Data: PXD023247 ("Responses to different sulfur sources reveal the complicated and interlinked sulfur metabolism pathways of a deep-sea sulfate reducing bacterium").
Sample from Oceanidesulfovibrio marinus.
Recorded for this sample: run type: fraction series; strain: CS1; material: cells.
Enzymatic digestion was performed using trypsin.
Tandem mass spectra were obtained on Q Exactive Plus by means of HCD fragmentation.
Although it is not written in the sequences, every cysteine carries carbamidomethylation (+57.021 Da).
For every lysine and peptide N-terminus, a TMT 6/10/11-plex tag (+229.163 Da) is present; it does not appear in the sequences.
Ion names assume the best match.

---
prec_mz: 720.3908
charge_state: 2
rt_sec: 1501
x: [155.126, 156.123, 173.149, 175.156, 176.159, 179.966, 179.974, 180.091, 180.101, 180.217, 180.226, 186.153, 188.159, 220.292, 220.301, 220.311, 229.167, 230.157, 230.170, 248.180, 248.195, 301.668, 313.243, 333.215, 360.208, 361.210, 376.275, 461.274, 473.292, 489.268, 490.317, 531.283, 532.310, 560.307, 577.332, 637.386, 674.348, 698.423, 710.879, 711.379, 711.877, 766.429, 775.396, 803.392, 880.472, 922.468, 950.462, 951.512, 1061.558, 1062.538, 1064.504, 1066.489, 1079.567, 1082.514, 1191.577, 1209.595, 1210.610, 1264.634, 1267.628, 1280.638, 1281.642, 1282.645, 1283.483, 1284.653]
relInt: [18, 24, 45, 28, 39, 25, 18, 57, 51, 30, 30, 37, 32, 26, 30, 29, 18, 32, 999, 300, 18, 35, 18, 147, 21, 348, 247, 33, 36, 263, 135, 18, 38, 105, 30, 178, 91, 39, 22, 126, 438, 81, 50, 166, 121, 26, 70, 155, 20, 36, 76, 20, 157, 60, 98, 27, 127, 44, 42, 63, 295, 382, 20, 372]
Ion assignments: tag ion 230.170 | precursor-NH3 2+ 711.877 | b1 361.210 | b2 489.268 | y1 376.275 | y3 637.386 | b5 803.392 | y7 1079.567 | y6 951.512 | a1 333.215 | y2 490.317 | precursor-H2O 2+ 711.379 | y5 880.472 | b3 560.307 | b4 674.348 | y4 766.429 | b7 1064.504 | b6 950.462 | a5 775.396 | a3 532.310 | y7-NH3 1062.538 | y2-NH3 473.292 | a2 461.274 | a6 922.468 | y7-H2O 1061.558 | y7-H2O 2+ 531.283
ID: MQANEFNK, probability 0.99
Modifications: only the fixed ones; Theoretical neutral mass: 1438.7644 Da; Precursor mass error: +1.8 ppm; Intensity explained: 62%; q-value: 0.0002; Protein's organism: Oceanidesulfovibrio marinus; Measured neutral mass: 1438.767 Da